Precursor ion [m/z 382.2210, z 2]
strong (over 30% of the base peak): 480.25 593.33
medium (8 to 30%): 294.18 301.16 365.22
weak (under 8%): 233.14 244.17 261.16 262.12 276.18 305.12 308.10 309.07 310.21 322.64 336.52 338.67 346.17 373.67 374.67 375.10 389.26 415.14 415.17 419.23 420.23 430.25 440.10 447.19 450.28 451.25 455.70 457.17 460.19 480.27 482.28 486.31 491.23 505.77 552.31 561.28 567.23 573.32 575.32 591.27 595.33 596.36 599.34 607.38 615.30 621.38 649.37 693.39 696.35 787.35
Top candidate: GIIDAFK (secure, 98%)
Elemental formula: C36H58N8O10
Precursor mass error: -0.2 ppm
Cleavages seen: 4 of 6
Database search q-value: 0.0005
Source protein: Triosephosphate isomerase (tpiA, A0A5M5ZUY7)
Position in protein: 245-251
Stretches of unproven order: G1-I2, F6-K7
Assigned peaks:
294.18: y2
365.22: y3
480.25: y4
593.33: y5
575.32: y5-18

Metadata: The sample was prepared from Phocaeicola dorei CL02T00C15. Sample conditions: strain: CL02T00C15; medium: SAB+ broth. Peptides were generated by digestion with trypsin. Measured on timsTOF Pro.